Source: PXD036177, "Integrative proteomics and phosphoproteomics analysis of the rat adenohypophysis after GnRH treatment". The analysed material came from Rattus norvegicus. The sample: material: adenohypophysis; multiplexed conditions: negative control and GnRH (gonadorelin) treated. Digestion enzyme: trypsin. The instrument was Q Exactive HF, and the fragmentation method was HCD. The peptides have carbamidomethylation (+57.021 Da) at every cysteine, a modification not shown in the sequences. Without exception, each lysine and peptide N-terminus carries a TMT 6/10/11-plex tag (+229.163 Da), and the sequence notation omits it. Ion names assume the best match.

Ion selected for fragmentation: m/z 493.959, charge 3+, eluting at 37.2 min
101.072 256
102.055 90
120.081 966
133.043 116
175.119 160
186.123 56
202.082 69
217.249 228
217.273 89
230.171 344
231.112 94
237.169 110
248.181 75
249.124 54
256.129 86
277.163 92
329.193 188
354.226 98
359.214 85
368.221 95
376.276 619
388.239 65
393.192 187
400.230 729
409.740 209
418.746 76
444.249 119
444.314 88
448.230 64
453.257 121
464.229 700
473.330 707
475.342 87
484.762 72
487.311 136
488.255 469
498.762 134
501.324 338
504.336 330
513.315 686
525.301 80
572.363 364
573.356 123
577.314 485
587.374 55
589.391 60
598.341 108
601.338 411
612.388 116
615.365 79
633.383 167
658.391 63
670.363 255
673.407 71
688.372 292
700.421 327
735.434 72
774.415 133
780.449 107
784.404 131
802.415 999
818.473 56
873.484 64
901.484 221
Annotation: 120.081 imm. F, 473.330 a3+, 376.276 y1+, 572.363 b4+, 230.171 cleaved tag, 501.324 b3+, 504.336 y2+, 700.421 b5+, 101.072 imm. Q, 633.383 y3+, 487.311 y2-NH3+, 780.449 y4+, 102.055 imm. E, 615.365 y3-H2O+, 388.239 b2+
Assignment: ASLAQFEQK (almost certain, 99%)
Elemental formula: C61[13C]8H112N14[15N]2O19 | Matched intensity: 35% | Bond coverage: 7 of 8 | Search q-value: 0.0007 | Protein match: Nesprin-2 (Syne2, A0A8I5ZNW6) | Residues: 5026-5034 | Taxon: Rattus norvegicus | Observed mass: 1478.855 Da
Further peaks fit a co-eluting peptide: EELSNVLAAM[+15.9949]R [z=3] - 175.119 y1+, 393.192 y3+, 464.229 y4+, 488.255 b2+, 577.314 y5+, 601.338 b3+, 688.372 b4+, 802.415 b5+, 901.484 b6+